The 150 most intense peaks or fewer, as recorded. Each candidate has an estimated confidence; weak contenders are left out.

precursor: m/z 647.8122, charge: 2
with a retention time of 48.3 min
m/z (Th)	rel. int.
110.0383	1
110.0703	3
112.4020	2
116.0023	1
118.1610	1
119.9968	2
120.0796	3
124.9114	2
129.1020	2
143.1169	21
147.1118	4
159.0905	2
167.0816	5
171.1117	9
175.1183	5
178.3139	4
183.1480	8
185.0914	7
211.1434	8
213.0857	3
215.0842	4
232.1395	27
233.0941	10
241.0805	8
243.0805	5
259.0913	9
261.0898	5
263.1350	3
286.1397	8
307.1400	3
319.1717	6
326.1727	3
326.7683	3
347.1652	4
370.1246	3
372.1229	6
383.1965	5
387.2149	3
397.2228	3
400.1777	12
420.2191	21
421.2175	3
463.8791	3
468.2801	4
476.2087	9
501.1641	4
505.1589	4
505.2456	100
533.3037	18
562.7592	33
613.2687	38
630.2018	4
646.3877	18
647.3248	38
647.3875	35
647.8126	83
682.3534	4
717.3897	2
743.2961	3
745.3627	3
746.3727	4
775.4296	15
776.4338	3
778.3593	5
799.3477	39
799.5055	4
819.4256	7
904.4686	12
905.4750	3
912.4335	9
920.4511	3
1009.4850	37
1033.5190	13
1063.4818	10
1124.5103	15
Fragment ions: y1 +R at 175.1183; y2 +G at 232.1395; y3 +D at 347.1652; y4 +E at 476.2087; y5 +H at 613.2687; y5++ at 307.1400; y6 +W at 799.3477; y6++ at 400.1777; y7 +L at 912.4335; y8 +P at 1009.4850; y8++ at 505.2456; y9 +D at 1124.5103; y9++ at 562.7592; b2 +GI at 171.1117; b3 +D at 286.1397; b4 +P at 383.1965; b6 +LW at 682.3534; b9 +HED at 1063.4818; a2 at 143.1169; p++ at 647.8126; int. PL-CO at 183.1480; int. DP-CO at 185.0914; int. PL at 211.1434; int. DP at 213.0857; int. IDP at 326.1727; int. PLW at 397.2228; imm. H at 110.0703; imm. W at 159.0905
Proposed peptide: GIDPLWHEDGR
Conf.: 99%
Modified residues: none
Formula: C57H83N17O18
Precursor error: -0.3 ppm
Cleavage: one end was not made by the enzyme
Stretches of unproven order: G1-I2

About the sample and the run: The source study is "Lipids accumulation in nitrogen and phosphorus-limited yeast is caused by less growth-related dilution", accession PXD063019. Species listed for the study: Yarrowia lipolytica and Rhodotorula toruloides. Sample details: strain: IFO0880; material: cells; method: label-free data-dependent acquisition, Orbitrap Fusion Lumos. Proteolytic enzyme: trypsin. How were the ions fragmented? By HCD.